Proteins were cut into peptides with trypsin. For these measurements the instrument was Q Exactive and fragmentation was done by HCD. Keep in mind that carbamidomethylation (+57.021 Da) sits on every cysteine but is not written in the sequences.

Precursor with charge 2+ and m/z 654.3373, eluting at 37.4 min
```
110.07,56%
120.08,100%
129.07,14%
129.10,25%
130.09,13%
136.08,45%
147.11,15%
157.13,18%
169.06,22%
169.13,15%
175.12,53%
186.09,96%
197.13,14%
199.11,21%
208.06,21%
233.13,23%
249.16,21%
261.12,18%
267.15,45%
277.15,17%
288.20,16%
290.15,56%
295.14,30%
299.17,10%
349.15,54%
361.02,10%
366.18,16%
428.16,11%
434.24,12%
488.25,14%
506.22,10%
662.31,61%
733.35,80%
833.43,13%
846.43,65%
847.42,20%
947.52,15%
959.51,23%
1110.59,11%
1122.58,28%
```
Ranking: {"GQYLLAGVTDDR": 0.99}
Modified residues: none
Chemical formula: C56H90N16O20
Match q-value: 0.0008
Measured neutral mass: 1306.660 Da
Order not fixed by the main ion series: G1-Q2, G7-V8, T9-D10
Assignments: {"y1": 175.12, "y2": 290.15, "y4": 506.22, "y6": 662.31, "y7": 733.35, "y8": 846.43, "y9": 959.51, "y10": 1122.58, "b2": 186.09, "b3": 349.15, "b2-NH3": 169.06, "internal AG": 129.07, "internal YL-CO": 249.16, "internal YL": 277.15, "immonium Y": 136.08}